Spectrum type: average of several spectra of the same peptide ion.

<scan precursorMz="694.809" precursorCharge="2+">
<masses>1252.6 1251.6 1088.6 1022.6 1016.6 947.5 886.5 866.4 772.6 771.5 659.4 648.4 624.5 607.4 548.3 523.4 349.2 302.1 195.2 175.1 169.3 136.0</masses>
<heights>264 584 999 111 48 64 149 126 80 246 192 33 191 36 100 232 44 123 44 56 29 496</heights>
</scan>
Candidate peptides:
1) HYSDDFTVGGYK | 0.99
Mods: none
Theoretical neutral mass: 1387.6044 Da
Explained intensity: 85%
Backbone bonds with an ion: 7 of 11
Order taken from the database: S3-D4, V8-G9, G10-K12
Assigned peaks:
y10: 1088.6
y11: 1251.6
immonium Y: 136.0
y11 13C: 1252.6
y7: 771.5
y5: 523.4
y6: 624.5
y8: 886.5
b7: 866.4
b9: 1022.6
y7 13C: 772.6
b8-18: 947.5
y3-18: 349.2
y6-17: 607.4

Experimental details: The sample originates from Zea mays. Fragmentation was done with HCD. Fragments were measured at unit resolution, so match them within 0.5 m/z.